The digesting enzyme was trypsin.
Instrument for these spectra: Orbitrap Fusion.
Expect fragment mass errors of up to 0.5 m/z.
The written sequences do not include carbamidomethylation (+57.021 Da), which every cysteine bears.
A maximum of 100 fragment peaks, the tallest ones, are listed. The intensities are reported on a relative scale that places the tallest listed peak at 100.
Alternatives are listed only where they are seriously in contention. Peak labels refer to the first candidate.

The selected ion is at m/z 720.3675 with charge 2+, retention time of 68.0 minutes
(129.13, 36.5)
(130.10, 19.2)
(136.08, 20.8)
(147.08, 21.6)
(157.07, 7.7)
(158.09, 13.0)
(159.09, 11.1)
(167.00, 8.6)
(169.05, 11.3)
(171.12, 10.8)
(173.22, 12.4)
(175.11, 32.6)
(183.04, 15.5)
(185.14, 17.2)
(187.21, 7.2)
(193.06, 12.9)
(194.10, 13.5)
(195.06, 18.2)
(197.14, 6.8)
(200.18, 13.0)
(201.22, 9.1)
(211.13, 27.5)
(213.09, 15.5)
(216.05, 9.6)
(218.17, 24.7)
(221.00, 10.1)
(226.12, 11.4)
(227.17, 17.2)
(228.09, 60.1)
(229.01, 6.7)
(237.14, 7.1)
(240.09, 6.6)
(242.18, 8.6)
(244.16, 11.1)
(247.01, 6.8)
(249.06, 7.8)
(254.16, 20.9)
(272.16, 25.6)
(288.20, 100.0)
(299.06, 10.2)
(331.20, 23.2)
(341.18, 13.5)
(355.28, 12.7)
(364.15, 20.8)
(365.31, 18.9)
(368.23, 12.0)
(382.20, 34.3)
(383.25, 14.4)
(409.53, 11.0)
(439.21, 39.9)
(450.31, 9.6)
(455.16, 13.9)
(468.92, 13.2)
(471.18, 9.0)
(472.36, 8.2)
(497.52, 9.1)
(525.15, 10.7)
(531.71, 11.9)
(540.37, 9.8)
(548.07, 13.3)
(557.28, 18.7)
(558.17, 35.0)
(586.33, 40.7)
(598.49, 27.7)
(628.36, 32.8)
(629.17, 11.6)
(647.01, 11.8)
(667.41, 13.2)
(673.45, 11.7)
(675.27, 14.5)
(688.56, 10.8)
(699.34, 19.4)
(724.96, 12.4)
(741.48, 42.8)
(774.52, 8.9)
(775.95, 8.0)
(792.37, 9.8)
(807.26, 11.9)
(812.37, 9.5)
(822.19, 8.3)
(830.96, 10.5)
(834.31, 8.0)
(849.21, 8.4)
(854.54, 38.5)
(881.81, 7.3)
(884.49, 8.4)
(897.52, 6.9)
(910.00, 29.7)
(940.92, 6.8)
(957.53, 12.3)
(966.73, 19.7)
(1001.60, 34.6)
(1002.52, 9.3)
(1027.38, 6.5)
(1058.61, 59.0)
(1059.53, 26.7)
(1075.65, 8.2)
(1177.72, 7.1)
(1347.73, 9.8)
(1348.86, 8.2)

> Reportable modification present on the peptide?
None.

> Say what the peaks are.
y1 +R 175.11, y2 +L 288.20, y5 +GPD 557.28, y6 +A 628.36, y7 +L 741.48, y8 +I 854.54, y9 +F 1001.60, y10 +G 1058.61, y11++ +H 598.49, b3 +DEH 382.20, b4 +G 439.21, b5 +F 586.33, b6 +I 699.34, b7 +L 812.37, y1-H2O 157.07, y1-NH3 158.09, y11-H2O 1177.72, b2-H2O 227.17, b3-H2O 364.15, a5 558.17, y6 isotope 629.17, y9 isotope 1002.52, y10 isotope 1059.53

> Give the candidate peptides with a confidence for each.
  DEHGFILAGPDLR	0.99

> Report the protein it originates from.
Response regulator receiver modulated FAD-dependent pyridine nucleotide-disulfide oxidoreductase (MSMEI_1480, I7FGH9), residues 495 to 507; it is shared, with other genes numbering 1.

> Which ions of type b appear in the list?
b3, b4, b5, b6 and b7.

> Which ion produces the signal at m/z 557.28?
The ion at m/z 557.28 is y5, corresponding to the last 5 residues (GPDLR), charge 1+.

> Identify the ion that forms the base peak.
That peak, m/z 288.20, is y2: the last 2 residues (LR), charge 1+.